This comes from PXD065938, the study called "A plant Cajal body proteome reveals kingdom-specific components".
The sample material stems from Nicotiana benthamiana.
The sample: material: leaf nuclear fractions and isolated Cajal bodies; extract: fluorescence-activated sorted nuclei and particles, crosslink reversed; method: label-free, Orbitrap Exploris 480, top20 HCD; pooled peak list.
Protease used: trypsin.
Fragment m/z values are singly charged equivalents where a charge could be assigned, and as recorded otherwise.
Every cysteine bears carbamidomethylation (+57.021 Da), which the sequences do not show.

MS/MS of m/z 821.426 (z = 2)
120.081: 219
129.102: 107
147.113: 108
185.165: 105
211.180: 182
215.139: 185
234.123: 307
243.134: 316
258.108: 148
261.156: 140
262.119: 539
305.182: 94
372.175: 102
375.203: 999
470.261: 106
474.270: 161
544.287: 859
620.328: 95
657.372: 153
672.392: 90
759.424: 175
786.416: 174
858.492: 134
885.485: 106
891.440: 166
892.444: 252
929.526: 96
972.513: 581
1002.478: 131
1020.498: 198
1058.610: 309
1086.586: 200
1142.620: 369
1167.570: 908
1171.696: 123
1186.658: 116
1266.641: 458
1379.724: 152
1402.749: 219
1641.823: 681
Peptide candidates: {"LEEQGISVELPWNK": "secure"}
Modifications: none
Molecular formula: C74H116N18O24
Backbone bonds with an ion: 10 of 13
Measured neutral mass: 1640.837 Da
Order not shown by the fragments: L1-E2, G5-I6, P11-W12
Peak identities: {"544.287": "y4", "972.513": "y8", "1142.620": "y10", "243.134": "b2", "215.139": "a2", "786.416": "y6", "657.372": "y5", "261.156": "y2", "147.113": "y1", "129.102": "y1-H2O", "885.485": "y7", "372.175": "b3"}